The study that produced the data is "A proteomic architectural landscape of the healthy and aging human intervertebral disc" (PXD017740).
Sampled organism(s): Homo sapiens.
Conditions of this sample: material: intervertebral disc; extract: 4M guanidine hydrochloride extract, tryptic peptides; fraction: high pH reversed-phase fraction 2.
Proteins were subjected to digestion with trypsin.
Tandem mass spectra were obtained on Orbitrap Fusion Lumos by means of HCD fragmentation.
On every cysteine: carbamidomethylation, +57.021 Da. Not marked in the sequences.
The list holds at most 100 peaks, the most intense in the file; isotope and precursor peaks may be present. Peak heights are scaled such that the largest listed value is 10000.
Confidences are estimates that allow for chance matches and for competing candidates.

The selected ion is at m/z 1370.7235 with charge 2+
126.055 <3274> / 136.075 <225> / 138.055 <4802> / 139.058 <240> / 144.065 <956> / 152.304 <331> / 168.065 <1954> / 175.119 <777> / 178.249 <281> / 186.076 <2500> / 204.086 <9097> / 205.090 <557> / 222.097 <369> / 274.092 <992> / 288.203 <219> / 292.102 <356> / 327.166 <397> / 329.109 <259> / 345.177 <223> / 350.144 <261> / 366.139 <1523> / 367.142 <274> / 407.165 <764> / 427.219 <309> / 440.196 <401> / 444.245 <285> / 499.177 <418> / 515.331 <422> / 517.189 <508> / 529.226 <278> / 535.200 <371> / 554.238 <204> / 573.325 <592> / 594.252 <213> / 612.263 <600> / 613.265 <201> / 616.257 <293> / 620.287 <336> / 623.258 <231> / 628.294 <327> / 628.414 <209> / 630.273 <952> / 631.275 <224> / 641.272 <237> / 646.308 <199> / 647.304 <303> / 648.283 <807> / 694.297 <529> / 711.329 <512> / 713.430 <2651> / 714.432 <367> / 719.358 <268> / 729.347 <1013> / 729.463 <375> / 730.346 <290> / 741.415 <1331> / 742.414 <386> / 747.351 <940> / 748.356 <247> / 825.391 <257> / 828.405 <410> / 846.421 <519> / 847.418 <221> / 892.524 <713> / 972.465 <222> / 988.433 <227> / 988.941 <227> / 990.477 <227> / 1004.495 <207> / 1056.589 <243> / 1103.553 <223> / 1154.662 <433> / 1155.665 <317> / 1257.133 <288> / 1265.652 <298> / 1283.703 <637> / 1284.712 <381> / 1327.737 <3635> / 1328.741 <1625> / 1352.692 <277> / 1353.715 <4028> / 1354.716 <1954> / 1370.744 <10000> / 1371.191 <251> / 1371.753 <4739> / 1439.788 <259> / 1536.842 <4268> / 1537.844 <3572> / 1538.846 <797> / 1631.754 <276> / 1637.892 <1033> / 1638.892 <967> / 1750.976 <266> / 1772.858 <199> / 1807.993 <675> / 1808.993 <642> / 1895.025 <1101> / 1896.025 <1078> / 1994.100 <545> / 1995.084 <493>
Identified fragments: immonium Y at 136.08, y1 at 175.12, y2 at 288.20, internal SGSI at 345.18, y4 at 515.33, b6-18 at 517.19, b6 at 535.20, a7 at 620.29, y5 at 628.41, b7-18 at 630.27, b7-18 isotope at 631.28, b7 at 648.28, a8 at 719.36, b8-18 at 729.35, y6 at 729.46, b8-18 isotope at 730.35, b8 at 747.35, b8 isotope at 748.36, b9-18 at 828.41, b9 at 846.42, b9 isotope at 847.42, y7 at 892.52, b11-18 at 972.47, b11 at 990.48, b12 at 1103.55, y9 at 1154.66, y9 isotope at 1155.67, y10 at 1283.70, y10 isotope at 1284.71, y12 at 1439.79, y13 at 1536.84, y13 isotope at 1537.84, y13 2nd isotope at 1538.85, y14 at 1637.89, y14 isotope at 1638.89, y15 at 1750.98, y16 at 1807.99, y16 isotope at 1808.99, y17 at 1895.03, y17 isotope at 1896.03, y18 at 1994.10
Ranking: {"TSDSGSIVVSGLTPGVEYVYTIQVLR": "confident"}
Formula: C122H198N30O41; Mass error: -0.2 ppm; Bonds covered: 17 of 25; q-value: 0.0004; Species: Homo sapiens; Observed mass: 2739.432 Da; Termini: one end was not made by the enzyme; Stretches of unproven order: T1-S6, G15-V16, Y18-V19, Q23-V24